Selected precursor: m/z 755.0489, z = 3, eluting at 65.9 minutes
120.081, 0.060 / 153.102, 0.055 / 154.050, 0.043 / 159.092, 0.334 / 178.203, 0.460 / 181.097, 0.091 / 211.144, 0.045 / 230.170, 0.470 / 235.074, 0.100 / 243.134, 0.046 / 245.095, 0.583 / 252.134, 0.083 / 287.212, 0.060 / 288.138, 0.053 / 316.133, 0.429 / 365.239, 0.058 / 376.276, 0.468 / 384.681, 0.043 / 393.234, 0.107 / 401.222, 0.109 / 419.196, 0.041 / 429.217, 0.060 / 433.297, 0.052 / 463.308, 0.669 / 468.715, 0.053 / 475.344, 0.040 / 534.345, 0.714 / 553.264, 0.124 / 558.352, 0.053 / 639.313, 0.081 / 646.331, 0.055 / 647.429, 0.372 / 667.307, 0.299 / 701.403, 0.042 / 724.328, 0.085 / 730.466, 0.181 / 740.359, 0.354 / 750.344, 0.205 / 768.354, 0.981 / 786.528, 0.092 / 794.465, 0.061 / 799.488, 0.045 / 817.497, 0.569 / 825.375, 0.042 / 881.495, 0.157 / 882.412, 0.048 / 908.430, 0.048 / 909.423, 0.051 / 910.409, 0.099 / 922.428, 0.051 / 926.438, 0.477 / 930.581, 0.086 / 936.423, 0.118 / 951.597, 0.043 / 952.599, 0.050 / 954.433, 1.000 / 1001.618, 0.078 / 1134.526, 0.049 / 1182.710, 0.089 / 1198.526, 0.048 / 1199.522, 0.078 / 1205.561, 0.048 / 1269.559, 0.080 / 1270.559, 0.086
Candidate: (+229.16)-YC(+57.02)NTWPM(+15.99)AISM(+15.99)LASK(+229.16) - 0.99
Theoretical neutral mass: 2262.1253 Da
Mass error: -0.2 ppm
Explained intensity: 81%
Protein: Sorbitol dehydrogenase (Sord, Q64442)
Residues: 300-314
Measured neutral mass: 2262.125 Da
Residues the ladder does not order: P6-M7
Peak identities: 159.092 imm W, 230.170 cleaved tag, 235.074 int SM(+15.99), 245.095 int PM(+15.99), 316.133 int PM(+15.99)A, 365.239 a1, 376.276 y1, 393.234 b1, 419.196 int M(+15.99)AIS, 429.217 int PM(+15.99)AI, 463.308 y2, 534.345 y3, 553.264 b2, 639.313 a3, 647.429 y4, 667.307 b3, 730.466 y5-64, 740.359 a4, 750.344 b4-18, 768.354 b4, 794.465 y5, 817.497 y6-64, 881.495 y6, 926.438 a5, 930.581 y7-64, 936.423 b5-18, 954.433 b5, 1001.618 y8-64, 1134.526 b7-64, 1198.526 b7, 1205.561 b8-64, 1269.559 b8, 1270.559 b8+i

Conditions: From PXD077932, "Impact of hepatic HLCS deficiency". Organism(s): Mus musculus. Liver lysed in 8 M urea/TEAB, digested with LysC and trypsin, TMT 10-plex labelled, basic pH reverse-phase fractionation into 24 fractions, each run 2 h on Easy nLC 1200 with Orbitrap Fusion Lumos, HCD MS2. Recorded for this sample: run type: fraction series; material: liver; genotype: Hlcs floxed; time: 24 h fasted; tmt mix: eGFP-injected control and iCre-injected Hlcs liver knockout; fraction: 11. The digestion used trypsin. The measurements used Orbitrap Fusion Lumos as the mass spectrometer and HCD for fragmentation.